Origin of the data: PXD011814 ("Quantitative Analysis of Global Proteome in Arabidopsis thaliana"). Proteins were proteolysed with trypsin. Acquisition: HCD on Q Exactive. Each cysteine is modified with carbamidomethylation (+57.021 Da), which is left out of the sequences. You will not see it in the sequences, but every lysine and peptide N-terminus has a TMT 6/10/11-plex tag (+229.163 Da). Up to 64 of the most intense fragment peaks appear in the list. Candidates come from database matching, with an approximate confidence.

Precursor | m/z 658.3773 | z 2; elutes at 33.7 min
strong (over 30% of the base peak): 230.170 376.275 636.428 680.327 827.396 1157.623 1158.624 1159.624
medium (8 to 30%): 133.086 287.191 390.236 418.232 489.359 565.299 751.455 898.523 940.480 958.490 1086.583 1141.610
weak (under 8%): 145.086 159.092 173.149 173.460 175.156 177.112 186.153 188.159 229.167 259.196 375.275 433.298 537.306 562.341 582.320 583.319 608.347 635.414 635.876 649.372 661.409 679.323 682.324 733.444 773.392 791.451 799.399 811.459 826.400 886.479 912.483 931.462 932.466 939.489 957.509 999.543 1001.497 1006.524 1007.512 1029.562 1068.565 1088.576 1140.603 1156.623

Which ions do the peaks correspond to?
- 376.28: y1
- 489.36: y2
- 636.43: y3
- 751.46: y4
- 898.52: y5
- 1029.56: y6
- 287.19: b1
- 418.23: b2
- 565.30: b3
- 680.33: b4
- 827.40: b5
- 940.48: b6
- 733.44: y4-H2O
- 259.20: a1
- 390.24: a2
- 537.31: a3
- 799.40: a5
- 912.48: a6
- 649.37: prec-H2O 2+
- 230.17: intact tag

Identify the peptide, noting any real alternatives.
GMFDFLK (99%)

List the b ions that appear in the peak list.
b1, b2, b3, b4, b5 and b6.

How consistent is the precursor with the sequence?
The calculated m/z comes out at 658.3779, for an error of -0.9 ppm.